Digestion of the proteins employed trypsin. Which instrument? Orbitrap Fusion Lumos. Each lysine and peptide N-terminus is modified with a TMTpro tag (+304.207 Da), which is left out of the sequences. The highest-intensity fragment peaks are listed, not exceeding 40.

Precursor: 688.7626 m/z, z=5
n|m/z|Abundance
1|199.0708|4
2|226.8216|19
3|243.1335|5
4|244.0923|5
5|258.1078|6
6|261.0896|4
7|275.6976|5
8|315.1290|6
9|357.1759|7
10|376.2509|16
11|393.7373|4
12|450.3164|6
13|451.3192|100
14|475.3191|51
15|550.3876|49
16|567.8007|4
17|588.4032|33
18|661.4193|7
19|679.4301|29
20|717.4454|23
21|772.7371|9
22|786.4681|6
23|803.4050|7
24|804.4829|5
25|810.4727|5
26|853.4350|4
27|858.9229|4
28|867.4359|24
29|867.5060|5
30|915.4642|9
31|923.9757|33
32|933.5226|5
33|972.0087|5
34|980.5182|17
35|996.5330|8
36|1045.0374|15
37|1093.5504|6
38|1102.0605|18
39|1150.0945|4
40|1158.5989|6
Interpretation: AVIESENSAERDQLLENLQEGMEVK
Conf.: 0.99
PTMs: only the fixed ones; Mass error: -0.9 ppm; Share of listed intensity explained: 91%; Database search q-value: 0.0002; Order not fixed by the main ion series: N7-D12, E20-G21
Annotation: y1+ at 451.32, b2+ at 475.32, y2+ at 550.39, b14++ at 923.98, b3+ at 588.40, y3+ at 679.43, b13++ at 867.44, b4+ at 717.45, b17++ at 1102.06, b15++ at 980.52, b1+ at 376.25, b16++ at 1045.04, b14-NH3++ at 915.46, y6+ at 996.53, internal DQL at 357.18, y3-H2O+ at 661.42, b12++ at 803.41, internal QEG at 315.13, b5-H2O+ at 786.47, b18++ at 1158.60, internal QE at 258.11, b17-NH3++ at 1093.55, b6+ at 933.52, y4+ at 810.47, internal EN at 244.09, b5+ at 804.48, b15-NH3++ at 972.01, y2++ at 275.70, internal IE at 243.13, b13-NH3++ at 858.92, internal ME at 261.09, b18-NH3++ at 1150.09